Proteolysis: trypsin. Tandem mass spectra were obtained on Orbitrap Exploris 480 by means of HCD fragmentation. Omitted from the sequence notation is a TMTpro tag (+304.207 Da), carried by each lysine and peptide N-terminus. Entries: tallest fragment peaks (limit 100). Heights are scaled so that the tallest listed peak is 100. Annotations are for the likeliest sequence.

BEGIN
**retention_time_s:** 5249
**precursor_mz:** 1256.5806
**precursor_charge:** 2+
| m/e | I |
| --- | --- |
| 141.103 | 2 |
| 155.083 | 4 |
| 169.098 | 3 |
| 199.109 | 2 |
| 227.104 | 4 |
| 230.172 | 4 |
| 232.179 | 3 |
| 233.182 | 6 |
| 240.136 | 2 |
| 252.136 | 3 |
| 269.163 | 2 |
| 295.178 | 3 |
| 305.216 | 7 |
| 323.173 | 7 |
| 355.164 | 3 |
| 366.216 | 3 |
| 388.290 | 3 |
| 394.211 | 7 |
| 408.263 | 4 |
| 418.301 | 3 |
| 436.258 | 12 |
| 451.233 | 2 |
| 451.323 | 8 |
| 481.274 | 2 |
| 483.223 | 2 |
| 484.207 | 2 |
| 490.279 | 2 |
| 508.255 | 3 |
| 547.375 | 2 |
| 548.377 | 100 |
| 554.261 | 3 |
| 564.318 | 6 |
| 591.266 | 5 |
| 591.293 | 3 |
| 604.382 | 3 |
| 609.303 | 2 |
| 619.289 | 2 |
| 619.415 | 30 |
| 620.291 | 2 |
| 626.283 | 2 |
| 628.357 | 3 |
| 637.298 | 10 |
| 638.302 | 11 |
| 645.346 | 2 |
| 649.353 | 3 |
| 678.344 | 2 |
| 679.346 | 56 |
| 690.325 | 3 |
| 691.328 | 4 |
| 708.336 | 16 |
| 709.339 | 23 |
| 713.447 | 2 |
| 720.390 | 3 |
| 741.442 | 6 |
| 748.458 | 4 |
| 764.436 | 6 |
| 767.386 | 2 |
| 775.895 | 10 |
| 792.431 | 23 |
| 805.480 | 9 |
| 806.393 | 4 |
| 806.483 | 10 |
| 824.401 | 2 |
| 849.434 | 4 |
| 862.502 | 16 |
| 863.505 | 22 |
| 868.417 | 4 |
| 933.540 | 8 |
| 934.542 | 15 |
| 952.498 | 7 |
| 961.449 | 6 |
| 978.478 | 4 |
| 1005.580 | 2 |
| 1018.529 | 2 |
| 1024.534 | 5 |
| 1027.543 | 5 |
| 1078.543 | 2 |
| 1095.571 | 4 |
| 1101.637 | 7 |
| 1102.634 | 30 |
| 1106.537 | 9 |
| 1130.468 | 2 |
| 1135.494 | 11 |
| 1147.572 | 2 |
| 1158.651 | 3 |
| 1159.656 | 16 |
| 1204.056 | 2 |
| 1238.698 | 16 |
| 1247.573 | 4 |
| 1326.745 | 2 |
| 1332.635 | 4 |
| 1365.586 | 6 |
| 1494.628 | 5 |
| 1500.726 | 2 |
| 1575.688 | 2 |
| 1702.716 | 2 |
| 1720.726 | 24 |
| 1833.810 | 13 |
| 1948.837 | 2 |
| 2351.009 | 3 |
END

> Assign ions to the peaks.
m/z 591.266: y6
m/z 1135.494: y11
m/z 1365.586: y13
m/z 1494.628: y14
m/z 1720.726: y16
m/z 1833.810: y17
m/z 1948.837: y18
m/z 436.258: b1
m/z 564.318: b2
m/z 679.346: b3
m/z 792.431: b4
m/z 1018.529: b6
m/z 1147.572: b7
m/z 868.417: b12++
m/z 961.449: b14++
m/z 1204.056: b19++
m/z 1702.716: y16-H2O
m/z 408.263: a1
m/z 764.436: a4
m/z 1247.573: p-H2O++
m/z 305.216: tag ion

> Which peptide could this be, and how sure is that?
MQDIPEETESRDGEPTASES
Confidence in the match: near certain

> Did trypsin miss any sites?
1, namely after R11.

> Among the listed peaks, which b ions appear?
b1, b2, b3, b4, b6, b7, b12, b14 and b19.

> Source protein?
Rho guanine nucleotide exchange factor 2 (Arhgef2, Q60875), residues 966 to 985.